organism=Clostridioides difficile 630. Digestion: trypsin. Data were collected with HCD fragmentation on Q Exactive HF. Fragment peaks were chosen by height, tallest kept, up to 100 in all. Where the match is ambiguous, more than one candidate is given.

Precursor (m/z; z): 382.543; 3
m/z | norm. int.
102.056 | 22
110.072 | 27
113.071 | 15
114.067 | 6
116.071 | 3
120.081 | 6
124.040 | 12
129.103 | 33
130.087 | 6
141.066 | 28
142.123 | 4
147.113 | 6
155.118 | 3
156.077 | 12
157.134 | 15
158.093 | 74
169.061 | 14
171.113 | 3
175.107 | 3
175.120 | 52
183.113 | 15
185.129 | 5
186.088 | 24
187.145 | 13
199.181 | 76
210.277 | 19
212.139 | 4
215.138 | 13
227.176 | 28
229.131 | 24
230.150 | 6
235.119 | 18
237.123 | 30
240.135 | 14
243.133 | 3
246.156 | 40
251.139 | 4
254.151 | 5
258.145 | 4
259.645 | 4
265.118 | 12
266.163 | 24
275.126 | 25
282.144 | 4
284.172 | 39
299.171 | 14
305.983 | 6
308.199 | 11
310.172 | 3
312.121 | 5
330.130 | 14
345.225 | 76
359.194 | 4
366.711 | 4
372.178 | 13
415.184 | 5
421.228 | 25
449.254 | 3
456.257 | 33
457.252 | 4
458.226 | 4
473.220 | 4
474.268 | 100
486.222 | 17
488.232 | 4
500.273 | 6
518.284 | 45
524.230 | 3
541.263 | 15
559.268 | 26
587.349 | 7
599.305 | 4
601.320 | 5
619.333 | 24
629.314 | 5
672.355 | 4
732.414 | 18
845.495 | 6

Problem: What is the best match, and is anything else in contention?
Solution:
- TKEEALEVAR, probability 0.99

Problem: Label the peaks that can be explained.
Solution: imm. E at 102.056, y_1-NH3 at 158.093, y_1 at 175.120, b_2-H2O at 212.139, y_2-NH3 at 229.131, b_2 at 230.150, y_2 at 246.156, int(EEA-H2O) at 312.121, int(EEA) at 330.130, y_3 at 345.225, b_3 at 359.194, y_4-H2O at 456.257, int(KEEA) at 458.226, y_4 at 474.268, b_4 at 488.232, b_5-H2O at 541.263, b_5 at 559.268, y_5 at 587.349, b_6 at 672.355

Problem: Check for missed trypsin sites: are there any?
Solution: 1: after K2.

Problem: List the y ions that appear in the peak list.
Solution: y1, y2, y3, y4 and y5.